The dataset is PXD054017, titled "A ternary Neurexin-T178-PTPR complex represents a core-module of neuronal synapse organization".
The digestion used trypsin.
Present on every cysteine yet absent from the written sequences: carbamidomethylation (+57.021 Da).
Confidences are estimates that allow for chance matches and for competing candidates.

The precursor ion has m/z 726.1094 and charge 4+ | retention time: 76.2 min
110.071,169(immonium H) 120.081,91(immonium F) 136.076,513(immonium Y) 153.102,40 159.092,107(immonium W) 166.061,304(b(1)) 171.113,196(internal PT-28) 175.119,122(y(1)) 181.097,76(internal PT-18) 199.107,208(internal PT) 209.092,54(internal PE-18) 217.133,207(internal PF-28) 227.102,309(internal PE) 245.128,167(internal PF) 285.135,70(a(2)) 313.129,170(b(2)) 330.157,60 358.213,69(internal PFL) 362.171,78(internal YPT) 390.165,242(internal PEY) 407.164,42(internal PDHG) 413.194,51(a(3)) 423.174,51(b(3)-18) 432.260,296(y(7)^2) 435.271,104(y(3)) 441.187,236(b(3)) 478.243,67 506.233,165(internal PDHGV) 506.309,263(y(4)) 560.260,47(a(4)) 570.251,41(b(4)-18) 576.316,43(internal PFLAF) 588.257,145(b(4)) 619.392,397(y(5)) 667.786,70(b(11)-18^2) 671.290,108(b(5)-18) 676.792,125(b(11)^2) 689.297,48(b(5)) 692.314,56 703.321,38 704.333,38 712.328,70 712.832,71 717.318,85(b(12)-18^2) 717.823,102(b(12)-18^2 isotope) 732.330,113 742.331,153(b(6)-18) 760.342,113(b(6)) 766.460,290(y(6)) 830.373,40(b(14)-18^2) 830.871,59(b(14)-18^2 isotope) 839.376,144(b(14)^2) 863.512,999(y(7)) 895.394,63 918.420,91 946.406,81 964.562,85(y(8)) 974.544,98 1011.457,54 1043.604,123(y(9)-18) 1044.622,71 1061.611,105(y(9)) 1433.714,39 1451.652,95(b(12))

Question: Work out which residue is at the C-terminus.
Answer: Arginine, written R.

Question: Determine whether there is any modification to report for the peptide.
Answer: Yes, specifically formylation on the N-terminus.

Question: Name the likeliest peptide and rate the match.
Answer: [Formyl]-HFQFTAWPDHGVPEYPTPFLAFLR (good)

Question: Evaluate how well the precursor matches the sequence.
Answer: By calculation the m/z is 726.1091, which means an error of +0.4 ppm.